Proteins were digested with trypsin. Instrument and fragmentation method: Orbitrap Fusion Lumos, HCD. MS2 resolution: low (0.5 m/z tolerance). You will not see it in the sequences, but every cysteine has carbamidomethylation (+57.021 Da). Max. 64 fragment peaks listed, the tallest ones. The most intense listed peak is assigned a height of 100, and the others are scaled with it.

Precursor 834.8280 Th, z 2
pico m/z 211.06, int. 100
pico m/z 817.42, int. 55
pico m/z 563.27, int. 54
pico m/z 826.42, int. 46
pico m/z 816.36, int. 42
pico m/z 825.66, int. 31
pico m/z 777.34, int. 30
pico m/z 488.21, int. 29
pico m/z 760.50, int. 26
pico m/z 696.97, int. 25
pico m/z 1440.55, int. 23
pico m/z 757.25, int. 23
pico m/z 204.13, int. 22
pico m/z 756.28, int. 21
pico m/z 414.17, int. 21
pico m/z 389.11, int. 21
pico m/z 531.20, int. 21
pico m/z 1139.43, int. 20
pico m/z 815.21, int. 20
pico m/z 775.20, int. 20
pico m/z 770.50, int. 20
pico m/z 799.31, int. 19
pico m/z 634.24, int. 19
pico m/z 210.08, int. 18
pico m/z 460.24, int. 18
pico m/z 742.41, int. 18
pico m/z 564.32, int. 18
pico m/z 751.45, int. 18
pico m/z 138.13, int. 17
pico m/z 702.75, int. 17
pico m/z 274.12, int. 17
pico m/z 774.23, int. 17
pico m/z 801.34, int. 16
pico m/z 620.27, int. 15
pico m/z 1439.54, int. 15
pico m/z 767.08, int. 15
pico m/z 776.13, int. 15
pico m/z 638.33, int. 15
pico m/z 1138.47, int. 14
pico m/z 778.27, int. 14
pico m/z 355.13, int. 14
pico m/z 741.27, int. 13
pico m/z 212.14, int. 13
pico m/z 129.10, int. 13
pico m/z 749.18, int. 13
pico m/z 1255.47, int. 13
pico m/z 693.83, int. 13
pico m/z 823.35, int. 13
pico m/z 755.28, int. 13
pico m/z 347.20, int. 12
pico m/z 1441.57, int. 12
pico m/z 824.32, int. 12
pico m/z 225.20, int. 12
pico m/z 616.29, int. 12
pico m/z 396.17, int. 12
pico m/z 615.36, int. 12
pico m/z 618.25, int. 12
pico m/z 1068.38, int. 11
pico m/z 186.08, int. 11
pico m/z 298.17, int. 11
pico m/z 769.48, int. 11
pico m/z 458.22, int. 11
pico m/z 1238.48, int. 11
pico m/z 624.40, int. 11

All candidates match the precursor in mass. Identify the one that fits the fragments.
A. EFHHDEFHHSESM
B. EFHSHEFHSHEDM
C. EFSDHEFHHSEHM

EFHSHEFHSHEDM, choice B.

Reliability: very high
Assignments: 531.20 (y4); 618.25 (y5); 755.28 (y6); 1255.47 (y10); 696.97 (y11 2+); 770.50 (y12 2+); 414.17 (b3); 638.33 (b5); 1138.47 (b9); 760.50 (b12 2+); 396.17 (b3-H2O); 620.27 (b5-H2O); 749.18 (b6-H2O); 825.66 (precursor-H2O 2+)